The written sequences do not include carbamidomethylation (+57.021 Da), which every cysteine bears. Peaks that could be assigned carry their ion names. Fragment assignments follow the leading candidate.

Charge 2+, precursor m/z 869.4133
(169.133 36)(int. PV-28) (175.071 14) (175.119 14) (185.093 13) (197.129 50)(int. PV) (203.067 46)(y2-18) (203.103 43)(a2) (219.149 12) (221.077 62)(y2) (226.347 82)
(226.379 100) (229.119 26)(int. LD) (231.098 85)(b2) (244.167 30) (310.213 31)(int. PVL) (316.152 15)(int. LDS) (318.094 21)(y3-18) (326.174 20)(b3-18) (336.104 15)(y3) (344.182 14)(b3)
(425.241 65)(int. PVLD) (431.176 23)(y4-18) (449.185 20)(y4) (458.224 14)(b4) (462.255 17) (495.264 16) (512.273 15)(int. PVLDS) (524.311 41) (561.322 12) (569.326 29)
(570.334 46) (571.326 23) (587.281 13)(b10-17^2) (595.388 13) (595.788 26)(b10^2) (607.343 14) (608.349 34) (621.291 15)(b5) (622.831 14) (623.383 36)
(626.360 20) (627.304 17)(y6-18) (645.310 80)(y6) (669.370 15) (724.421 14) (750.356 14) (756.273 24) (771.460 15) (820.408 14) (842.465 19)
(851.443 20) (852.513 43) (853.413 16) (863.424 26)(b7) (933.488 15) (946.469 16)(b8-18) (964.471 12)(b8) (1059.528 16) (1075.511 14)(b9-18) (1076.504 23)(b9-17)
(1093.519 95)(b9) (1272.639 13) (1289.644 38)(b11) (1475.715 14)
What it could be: {"TELNYKNTEPVLDSD": 0.99}
Modifications: none
Chemical formula: C74H116N18O30
Calculated monoisotopic mass: 1736.8105 Da
Explained intensity: 54%
Bond coverage: 11 of 14
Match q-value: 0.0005
Precursor neutral mass: 1736.812 Da
Cleavage: one end was not made by the enzyme
Order taken from the database: T1-E2, K6-N7, S14-D15

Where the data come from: The biological source of the sample is Homo sapiens. The sample: strain: MCF7; material: cells; extract: pan-14-3-3 immunoprecipitation. Digest: trypsin. These are HCD spectra acquired on Orbitrap Exploris 480.